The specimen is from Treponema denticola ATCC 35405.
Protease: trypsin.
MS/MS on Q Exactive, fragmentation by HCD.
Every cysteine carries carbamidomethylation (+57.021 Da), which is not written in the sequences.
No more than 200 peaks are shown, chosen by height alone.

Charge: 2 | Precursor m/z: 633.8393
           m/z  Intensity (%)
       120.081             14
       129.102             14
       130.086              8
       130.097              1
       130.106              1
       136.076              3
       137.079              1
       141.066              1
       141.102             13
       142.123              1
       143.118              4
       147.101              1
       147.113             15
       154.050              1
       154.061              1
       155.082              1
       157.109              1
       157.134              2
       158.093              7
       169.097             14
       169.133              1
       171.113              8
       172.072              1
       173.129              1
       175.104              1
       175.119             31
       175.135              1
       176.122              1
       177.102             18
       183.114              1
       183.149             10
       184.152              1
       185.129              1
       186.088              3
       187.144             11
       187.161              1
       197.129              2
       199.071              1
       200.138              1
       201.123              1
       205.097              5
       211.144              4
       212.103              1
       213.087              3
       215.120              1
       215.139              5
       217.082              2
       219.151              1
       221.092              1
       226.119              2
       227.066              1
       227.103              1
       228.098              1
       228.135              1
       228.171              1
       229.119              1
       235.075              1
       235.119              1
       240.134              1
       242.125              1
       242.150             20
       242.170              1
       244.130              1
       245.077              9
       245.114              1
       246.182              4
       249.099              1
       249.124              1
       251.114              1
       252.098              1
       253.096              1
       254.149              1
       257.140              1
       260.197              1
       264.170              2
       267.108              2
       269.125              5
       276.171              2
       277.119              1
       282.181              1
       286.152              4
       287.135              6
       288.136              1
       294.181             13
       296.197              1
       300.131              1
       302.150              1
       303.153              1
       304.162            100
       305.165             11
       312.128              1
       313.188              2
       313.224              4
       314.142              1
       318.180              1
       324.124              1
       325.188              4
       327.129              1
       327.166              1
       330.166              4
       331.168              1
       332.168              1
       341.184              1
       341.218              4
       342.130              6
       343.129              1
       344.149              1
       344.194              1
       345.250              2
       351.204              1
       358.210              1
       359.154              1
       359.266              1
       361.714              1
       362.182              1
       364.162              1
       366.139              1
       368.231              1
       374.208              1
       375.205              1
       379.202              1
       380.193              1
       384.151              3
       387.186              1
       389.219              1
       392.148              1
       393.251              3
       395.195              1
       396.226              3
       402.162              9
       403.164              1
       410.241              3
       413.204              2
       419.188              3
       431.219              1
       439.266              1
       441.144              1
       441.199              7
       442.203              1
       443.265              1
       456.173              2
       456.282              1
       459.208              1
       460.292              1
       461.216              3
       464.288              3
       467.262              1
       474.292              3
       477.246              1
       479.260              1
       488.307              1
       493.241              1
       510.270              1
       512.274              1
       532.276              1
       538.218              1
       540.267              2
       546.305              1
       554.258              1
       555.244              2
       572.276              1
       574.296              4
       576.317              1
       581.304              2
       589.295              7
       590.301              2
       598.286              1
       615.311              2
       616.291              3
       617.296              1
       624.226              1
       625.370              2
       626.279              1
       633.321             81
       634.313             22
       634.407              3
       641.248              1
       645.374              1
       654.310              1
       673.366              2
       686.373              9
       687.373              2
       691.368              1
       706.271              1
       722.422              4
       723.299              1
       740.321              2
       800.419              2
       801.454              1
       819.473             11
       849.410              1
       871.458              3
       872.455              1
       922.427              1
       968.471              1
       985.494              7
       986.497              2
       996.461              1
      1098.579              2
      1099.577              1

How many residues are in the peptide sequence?
Number of residues: 12.

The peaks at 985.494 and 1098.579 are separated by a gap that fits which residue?
The residue matching the gap of 113.085 is leucine or isoleucine (L/I), residue mass 113.084.

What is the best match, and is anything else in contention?
APINANPDEVVK (near certain, 99%)

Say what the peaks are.
* 129.102 = y1-H2O
* 130.086 = y1-NH3
* 130.106 = y1-H2O 13C
* 141.102 = a2
* 147.113 = y1
* 169.097 = b2
* 228.171 = y2-H2O
* 246.182 = y2
* 264.170 = b3-H2O
* 282.181 = b3
* 345.250 = y3
* 368.231 = a4
* 379.202 = b4-NH3
* 396.226 = b4
* 439.266 = a5
* 456.282 = y4-H2O
* 467.262 = b5
* 474.292 = y4
* 581.304 = b6
* 686.373 = y6
* 687.373 = y6 13C
* 800.419 = y7
* 871.458 = y8
* 872.455 = y8 13C
* 922.427 = b9
* 968.471 = y9-NH3
* 985.494 = y9
* 986.497 = y9 13C
* 1098.579 = y10
* 1099.577 = y10 13C

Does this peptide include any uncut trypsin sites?
Missed cleavages: none.

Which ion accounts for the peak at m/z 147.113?
m/z 147.113, ion y1, the last residue (K), charge 1+.

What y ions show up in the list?
y1, y2, y3, y4, y6, y7, y8, y9 and y10.